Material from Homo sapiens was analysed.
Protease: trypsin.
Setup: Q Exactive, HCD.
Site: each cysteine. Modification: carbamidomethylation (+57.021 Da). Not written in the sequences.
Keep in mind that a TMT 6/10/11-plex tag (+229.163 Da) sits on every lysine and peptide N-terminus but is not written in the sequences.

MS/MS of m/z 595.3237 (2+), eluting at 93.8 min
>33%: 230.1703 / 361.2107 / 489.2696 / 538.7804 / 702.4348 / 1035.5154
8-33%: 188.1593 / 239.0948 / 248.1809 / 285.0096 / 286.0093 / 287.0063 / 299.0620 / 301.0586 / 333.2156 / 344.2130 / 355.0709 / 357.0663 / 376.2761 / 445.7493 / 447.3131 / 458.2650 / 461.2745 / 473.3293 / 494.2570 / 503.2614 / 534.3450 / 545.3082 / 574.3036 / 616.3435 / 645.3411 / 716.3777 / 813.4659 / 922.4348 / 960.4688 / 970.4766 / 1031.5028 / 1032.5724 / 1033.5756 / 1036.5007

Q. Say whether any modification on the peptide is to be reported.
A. No reportable modification.

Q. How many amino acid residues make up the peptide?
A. Number of residues: 9.

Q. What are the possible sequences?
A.
- NTEAARDAI (99%)

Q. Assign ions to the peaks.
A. 230.17 -> whole tag, 344.21 -> b(1), 494.26 -> b(7) 2+, 545.31 -> y(5), 574.30 -> b(3), 616.34 -> y(6), 645.34 -> b(4), 716.38 -> b(5), 970.48 -> b(7)-NH3

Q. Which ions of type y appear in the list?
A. y5 and y6.